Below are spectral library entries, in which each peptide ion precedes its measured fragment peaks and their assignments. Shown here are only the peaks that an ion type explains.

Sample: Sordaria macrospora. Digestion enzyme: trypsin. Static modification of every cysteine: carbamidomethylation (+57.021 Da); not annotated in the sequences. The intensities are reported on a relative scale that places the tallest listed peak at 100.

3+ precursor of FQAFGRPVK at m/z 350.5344
74.060 <1> [y1++] 84.081 <7> [imm(K-NH3)] 101.071 <2> [imm(Q)] 120.081 <100> [imm(F)]
129.102 <8> [y1-H2O] 130.087 <8> [y1-NH3] 147.113 <8> [y1] 259.109 <3> [b2-NH3]
276.134 <4> [b2] 343.234 <2> [y3] 352.216 <3> [y6++] 387.735 <3> [y7++]
443.252 <8> [y8-NH3++] 539.330 <1> [y5-NH3] 556.354 <21> [y5] 703.424 <13> [y6]
Chance of being right: 0.99

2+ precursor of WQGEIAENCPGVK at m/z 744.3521
129.102 <2> [y1-H2O] 130.086 <2> [y1-NH3] 147.113 <3> [y1] 159.091 <72> [imm(W)]
186.088 <2> [int(QG)] 254.149 <2> [int(PGV)] 287.150 <3> [a2] 298.118 <40> [b2-NH3]
315.146 <26> [b2] 355.137 <3> [b3-NH3] 372.167 <3> [b3] 400.255 <40> [y4]
484.184 <9> [b4-NH3] 501.206 <5> [b4] 560.283 <13> [y5] 642.307 <3> [y12-H2O++]
674.326 <16> [y6] 803.370 <23> [y7] 874.408 <66> [y8] 987.494 <31> [y9]
1116.521 <7> [y10] 1156.515 <3> [y11-NH3] 1173.557 <100> [y11] 1284.596 <26> [y12-NH3]
Chance of being right: 0.99

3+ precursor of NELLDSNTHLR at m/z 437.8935
102.055 <19> [imm(E)] 110.072 <10> [imm(H)] 175.071 <4> [int(DS-CO)] 175.119 <23> [y1]
185.055 <9> [int(DS-H2O)] 199.180 <29> [int(LL-CO)] 201.123 <9> [int(LD-CO)] 202.082 <2> [int(SN)]
203.066 <5> [int(DS)] 213.135 <5> [y3++] 215.139 <5> [int(EL-CO)] 216.098 <38> [a2]
226.082 <20> [b2-H2O] 227.175 <7> [int(LL)] 229.118 <13> [int(LD)] 243.134 <2> [int(EL)]
244.092 <33> [b2] 254.652 <2> [y4-H2O++] 263.658 <5> [y4++] 288.203 <22> [y2]
320.680 <6> [y5++] 340.151 <4> [b3-NH3] 342.203 <4> [int(LLD)] 355.191 <6> [y6-H2O++]
355.680 <7> [y6-NH3++] 357.178 <10> [b3] 364.196 <25> [y6++] 412.703 <7> [y7-H2O++]
413.195 <6> [y7-NH3++] 421.709 <38> [y7++] 425.260 <26> [y3] 526.312 <23> [y4]
534.792 <5> [y9++] 640.354 <17> [y5] 709.371 <6> [y6-H2O] 710.359 <5> [y6-NH3]
727.385 <51> [y6] 824.401 <7> [y7-H2O] 825.381 <10> [y7-NH3] 842.412 <100> [y7]
937.480 <13> [y8-H2O] 955.495 <60> [y8]
Chance of being right: 0.99

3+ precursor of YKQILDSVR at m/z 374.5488
84.081 <11> [imm(K-NH3)] 86.097 <86> [imm(L/I)] 101.071 <3> [imm(Q)] 112.087 <1> [imm(R-NH3)]
136.076 <28> [imm(Y)] 158.092 <5> [y1-NH3] 159.112 <3> [int(SV-CO)] 175.071 <1> [int(DS-CO)]
175.119 <23> [y1] 187.107 <4> [int(SV)] 203.066 <1> [int(DS)] 214.154 <4> [int(QI-CO)]
229.117 <2> [int(LD)] 242.149 <4> [int(QI)] 257.160 <6> [y2-NH3] 274.157 <1> [b2-H2O]
274.187 <6> [y2] 292.165 <11> [b2] 344.191 <1> [y3-NH3] 361.219 <51> [y3]
370.243 <4> [int(KQI)] 381.213 <4> [b6++] 402.211 <1> [b3-H2O] 403.196 <3> [b3-NH3]
420.224 <21> [b3] 458.235 <8> [y4-H2O] 459.219 <5> [y4-NH3] 476.246 <100> [y4]
479.788 <2> [y8++] 505.310 <5> [a4] 516.279 <6> [b4-NH3] 533.308 <24> [b4]
589.330 <18> [y5] 702.409 <2> [y6]
Chance of being right: 0.99